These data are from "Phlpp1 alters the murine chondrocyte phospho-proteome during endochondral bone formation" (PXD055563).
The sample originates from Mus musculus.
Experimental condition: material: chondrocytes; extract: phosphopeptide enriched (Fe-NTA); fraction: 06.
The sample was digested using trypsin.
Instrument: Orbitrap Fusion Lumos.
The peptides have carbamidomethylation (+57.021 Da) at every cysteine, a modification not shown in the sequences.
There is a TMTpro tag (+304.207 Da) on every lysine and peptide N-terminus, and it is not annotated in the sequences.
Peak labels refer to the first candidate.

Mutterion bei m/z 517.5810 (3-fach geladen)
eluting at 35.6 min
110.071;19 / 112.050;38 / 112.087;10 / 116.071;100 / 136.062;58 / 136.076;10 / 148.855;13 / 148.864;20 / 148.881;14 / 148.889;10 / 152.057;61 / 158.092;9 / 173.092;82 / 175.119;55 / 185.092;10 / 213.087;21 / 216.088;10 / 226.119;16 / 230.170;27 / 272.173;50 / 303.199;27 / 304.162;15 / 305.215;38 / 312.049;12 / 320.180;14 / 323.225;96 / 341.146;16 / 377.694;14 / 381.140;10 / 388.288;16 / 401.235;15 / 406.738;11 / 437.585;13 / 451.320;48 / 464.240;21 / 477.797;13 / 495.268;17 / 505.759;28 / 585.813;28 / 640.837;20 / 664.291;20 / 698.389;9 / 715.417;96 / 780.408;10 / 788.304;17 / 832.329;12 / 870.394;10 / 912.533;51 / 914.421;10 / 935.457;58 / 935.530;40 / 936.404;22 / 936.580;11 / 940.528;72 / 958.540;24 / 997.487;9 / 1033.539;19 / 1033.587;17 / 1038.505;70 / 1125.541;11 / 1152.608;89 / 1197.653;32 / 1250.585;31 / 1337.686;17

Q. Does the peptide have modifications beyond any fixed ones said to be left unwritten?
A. Yes, the peptide is modified: phosphorylation on S4.

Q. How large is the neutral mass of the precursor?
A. 1549.721 Da, obtained as 3 × (m/z − 1.00728).

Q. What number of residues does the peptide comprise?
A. Its length is 11 residues.

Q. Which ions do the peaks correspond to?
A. y1 116.071, y2 173.092, b6 1038.505, b8 1250.585, b4-H3PO4 715.417, b5-H3PO4++ 406.738, b6-H3PO4 940.528, b8-H3PO4 1152.608, b9-H3PO4++ 640.837, b10-H3PO4 1337.686, int(QPD) 341.146, imm. R-NH3 112.087, cleaved tag 305.215

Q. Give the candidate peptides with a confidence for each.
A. RGQS[Phospho]PQPDQGP [confident, 99%]